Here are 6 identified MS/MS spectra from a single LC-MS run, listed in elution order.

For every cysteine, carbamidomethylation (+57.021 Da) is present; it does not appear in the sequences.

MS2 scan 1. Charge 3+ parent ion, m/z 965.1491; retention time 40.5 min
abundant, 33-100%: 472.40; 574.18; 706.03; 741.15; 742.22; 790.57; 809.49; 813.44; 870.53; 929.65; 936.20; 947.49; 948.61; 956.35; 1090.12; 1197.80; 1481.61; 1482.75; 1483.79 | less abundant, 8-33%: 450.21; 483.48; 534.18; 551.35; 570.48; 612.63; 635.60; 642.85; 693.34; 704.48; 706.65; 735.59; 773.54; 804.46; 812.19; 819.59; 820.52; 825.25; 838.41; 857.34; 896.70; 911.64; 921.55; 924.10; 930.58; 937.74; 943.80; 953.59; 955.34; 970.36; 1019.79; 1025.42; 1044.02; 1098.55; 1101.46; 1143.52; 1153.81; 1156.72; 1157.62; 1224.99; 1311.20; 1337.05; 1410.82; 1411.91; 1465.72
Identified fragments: {"483.48": "y4", "570.48": "b5", "706.03": "b13^2", "741.15": "y12^2", "812.19": "b15^2 or y14^2", "838.41": "y7-17", "970.36": "y8", "1410.82": "b13", "1481.61": "y12"}
First choice: KKEIAELEQQAAAPDLWDDQEHAQK picked at isotope +2
How sure: 0.90

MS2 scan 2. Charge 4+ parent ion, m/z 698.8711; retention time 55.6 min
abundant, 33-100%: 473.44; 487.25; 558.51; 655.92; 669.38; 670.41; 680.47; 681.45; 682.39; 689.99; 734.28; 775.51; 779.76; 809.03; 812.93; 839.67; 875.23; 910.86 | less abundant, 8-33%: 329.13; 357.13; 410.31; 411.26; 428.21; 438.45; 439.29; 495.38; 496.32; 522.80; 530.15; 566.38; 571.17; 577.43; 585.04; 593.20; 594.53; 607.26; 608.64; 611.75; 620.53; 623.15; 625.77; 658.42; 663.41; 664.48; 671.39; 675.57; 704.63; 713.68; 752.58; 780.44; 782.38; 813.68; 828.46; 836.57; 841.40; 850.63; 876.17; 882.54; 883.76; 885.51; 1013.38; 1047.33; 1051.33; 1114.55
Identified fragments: {"357.13": "b4", "428.21": "y3", "487.25": "b10^2", "522.80": "b11^2", "558.51": "b12^2", "593.20": "b6", "734.28": "y20^3", "775.51": "y13^2", "779.76": "y21^3", "812.93": "y22^3", "828.46": "b17^2", "836.57": "b9", "839.67": "y14^2", "850.63": "y23^3", "875.23": "y15^2", "885.51": "y7-18", "910.86": "y16^2", "1051.33": "y19^2"}
First choice: GN[Deamidated]ALVHVSGHAAQGELLYAYNVVRPR
How sure: 0.90

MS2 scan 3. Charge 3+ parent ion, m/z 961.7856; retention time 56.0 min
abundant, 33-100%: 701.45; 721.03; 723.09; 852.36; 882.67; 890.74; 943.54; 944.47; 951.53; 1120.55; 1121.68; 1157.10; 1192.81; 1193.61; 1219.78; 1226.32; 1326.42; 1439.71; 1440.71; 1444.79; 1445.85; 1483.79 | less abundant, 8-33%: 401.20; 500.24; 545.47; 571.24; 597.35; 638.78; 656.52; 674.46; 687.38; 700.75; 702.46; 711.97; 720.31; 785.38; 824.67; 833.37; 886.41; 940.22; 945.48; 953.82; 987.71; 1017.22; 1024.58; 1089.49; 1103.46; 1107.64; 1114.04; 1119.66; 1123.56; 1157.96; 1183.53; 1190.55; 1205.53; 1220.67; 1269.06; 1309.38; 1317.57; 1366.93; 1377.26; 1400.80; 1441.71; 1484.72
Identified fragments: {"597.35": "y5", "674.46": "y13^2", "700.75": "b19^3", "701.45": "b6", "702.46": "b6 13C", "720.31": "b12^2", "723.09": "y14^2", "785.38": "y7", "882.67": "b16^2", "886.41": "y8", "1024.58": "b8", "1120.55": "y10", "1121.68": "y10 13C", "1123.56": "b9", "1219.78": "y11", "1220.67": "y11 13C", "1269.06": "b23^2", "1439.71": "b12", "1440.71": "b12 13C", "1444.79": "y14", "1445.85": "y14 13C"}
First choice: VHDSVYYCVANMPGAVPHTSTYSLTN
How sure: 0.90

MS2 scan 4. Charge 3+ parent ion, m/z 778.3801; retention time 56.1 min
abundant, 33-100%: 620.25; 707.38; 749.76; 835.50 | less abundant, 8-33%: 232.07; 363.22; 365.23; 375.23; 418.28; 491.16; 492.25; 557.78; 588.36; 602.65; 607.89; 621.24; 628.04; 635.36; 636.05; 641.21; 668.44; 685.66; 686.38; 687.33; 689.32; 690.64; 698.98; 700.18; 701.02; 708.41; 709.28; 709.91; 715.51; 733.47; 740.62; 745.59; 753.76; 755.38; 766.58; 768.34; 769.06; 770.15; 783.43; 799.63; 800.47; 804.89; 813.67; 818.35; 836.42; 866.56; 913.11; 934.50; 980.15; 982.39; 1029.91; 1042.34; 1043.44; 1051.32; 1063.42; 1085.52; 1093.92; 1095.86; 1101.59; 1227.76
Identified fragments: {"232.07": "y2", "363.22": "y3", "365.23": "a4", "375.23": "b4-18", "418.28": "y7^2", "491.16": "y4", "620.25": "y5", "621.24": "y5 13C", "635.36": "b12^2", "689.32": "y6-18", "700.18": "b13^2", "707.38": "y6", "708.41": "y6 13C", "740.62": "b14-18^2", "749.76": "b14^2", "813.67": "b15^2", "818.35": "y7-17", "835.50": "y7", "836.42": "y7 13C", "934.50": "y8", "1051.32": "b19^2", "1063.42": "y9", "1085.52": "b10"}
First choice: GVHVVTVN[Deamidated]DYLAEVQSEQMGR picked at isotope +1
How sure: 0.90

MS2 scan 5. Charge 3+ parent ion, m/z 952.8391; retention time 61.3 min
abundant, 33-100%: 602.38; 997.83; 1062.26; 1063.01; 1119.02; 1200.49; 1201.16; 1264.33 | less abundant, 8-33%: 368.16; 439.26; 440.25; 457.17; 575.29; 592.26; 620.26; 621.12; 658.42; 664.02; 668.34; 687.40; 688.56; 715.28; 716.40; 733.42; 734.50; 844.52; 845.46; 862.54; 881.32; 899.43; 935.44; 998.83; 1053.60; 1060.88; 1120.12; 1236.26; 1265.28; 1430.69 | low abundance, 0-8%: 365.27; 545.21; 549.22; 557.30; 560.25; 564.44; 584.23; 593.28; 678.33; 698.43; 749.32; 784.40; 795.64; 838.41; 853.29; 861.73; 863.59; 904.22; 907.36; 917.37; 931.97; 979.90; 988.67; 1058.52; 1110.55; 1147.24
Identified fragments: {"368.16": "b5-18", "439.26": "b6-18", "457.17": "b6", "564.44": "y4", "592.26": "a7", "602.38": "b7-18", "620.26": "b7", "715.28": "b8-18", "733.42": "b8", "844.52": "b9-18 or y7-17", "862.54": "b9", "863.59": "b9 13C", "899.43": "y15^2", "988.67": "y17-18^2", "997.83": "y17^2", "1058.52": "b11", "1062.26": "y18^2", "1119.02": "y19^2", "1200.49": "y20^2", "1264.33": "y22^2"}
First choice: GSALGAYLEPVWSSLAVHRPAEFNKR picked at isotope +1
How sure: 0.90

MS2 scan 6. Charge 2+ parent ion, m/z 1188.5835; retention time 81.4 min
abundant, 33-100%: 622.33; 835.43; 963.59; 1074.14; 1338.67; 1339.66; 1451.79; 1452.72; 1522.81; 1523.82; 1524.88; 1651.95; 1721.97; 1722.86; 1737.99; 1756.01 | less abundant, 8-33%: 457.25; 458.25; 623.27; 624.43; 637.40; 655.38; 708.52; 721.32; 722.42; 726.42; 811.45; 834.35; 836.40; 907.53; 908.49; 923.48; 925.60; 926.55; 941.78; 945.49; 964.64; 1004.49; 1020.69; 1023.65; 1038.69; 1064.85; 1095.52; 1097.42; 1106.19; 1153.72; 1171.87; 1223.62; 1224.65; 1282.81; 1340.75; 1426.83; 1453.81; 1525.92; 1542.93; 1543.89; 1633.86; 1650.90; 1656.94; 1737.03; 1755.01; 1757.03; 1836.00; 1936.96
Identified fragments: {"622.33": "y5", "623.27": "y5 13C", "637.40": "b6-18", "655.38": "b6", "708.52": "b7-18", "721.32": "y6", "722.42": "y6 13C", "726.42": "b7 or y12^2", "907.53": "b9-18", "925.60": "b9", "926.55": "b9 13C", "945.49": "y8-18", "963.59": "y8", "964.64": "y8 13C", "1020.69": "b10-18", "1038.69": "b10", "1064.85": "y19-18^2", "1106.19": "b20^2", "1153.72": "b11", "1223.62": "y10", "1282.81": "b12", "1338.67": "y11", "1339.66": "y11 13C", "1451.79": "y12", "1452.72": "y12 13C", "1522.81": "y13", "1523.82": "y13 13C", "1542.93": "b14", "1543.89": "b14 13C", "1633.86": "y14-17", "1650.90": "y14", "1721.97": "y15", "1737.03": "b16-18", "1737.99": "b16-18 13C", "1755.01": "b16", "1756.01": "b16 13C"}
First choice: TEPLTLAQALDEMELVGHDFF
How sure: 0.99

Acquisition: Source species: Cutibacterium granulosum DSM 20700. For digestion, trypsin was used. Instrument: Orbitrap Fusion Lumos; fragmentation: CID. Fragment m/z values are accurate only to about 0.5.